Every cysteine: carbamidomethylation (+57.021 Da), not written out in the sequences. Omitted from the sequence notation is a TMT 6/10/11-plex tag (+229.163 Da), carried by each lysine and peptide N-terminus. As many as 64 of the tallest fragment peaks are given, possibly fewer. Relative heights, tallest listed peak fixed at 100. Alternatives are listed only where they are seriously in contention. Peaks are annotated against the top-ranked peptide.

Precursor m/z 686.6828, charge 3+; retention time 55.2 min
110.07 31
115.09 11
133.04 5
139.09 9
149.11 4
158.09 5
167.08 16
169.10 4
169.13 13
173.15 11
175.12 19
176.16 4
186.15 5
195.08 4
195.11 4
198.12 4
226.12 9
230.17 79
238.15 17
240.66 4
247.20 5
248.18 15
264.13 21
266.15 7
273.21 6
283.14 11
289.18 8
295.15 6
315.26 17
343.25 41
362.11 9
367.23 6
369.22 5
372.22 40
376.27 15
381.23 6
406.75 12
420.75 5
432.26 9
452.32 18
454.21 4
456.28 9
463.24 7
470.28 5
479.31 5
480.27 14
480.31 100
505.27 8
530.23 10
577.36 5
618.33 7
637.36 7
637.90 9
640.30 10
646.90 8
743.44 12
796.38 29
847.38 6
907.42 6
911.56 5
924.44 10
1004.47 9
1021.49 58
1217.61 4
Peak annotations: {"y1 +R": 175.12, "y4 +PAH": 480.27, "y5 +C": 640.30, "y7 +GV": 796.38, "y8 +Q": 924.44, "y9 +P": 1021.49, "y11 +PV": 1217.61, "b1 +L": 343.25, "b2 +H": 480.31, "b2(2+)": 240.66, "b3 +P": 577.36, "b3(2+)": 289.18, "y1-17": 158.09, "y2-17": 295.15, "y4-17": 463.24, "y8-17": 907.42, "y8-17(2+)": 454.21, "y9-17": 1004.47, "b5-98": 743.44, "b5-98(2+)": 372.22, "b6-98(2+)": 420.75, "b7-98(2+)": 470.28, "a1": 315.26, "a2": 452.32, "internal-PA": 169.10, "internal-PP": 195.11, "internal-PQ-28": 198.12, "internal-PQ": 226.12, "internal-PQG": 283.14, "internal-PPS[Phospho]": 362.11, "imm(H)": 110.07, "imm(C(cam))": 133.04, "cleaved tag": 230.17}
Possible peptides: {"LHPPS[Phospho]PVPQGVCPAHR": "near certain"}
Precursor error: +1.6 ppm; Share of listed intensity explained: 68%; Bonds covered: 10 of 15; Source protein: E3 ubiquitin-protein ligase TRIM11 (TRIM11, Q96F44); Residues: 81-96; Residues whose order the peaks leave open: P4-S5, P6-V7, G10-V11, P13-H15

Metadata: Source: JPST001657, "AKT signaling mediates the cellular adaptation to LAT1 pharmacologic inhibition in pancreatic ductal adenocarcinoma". The sample is from Homo sapiens. The enzyme used for digestion was trypsin. MS instrument: Q Exactive.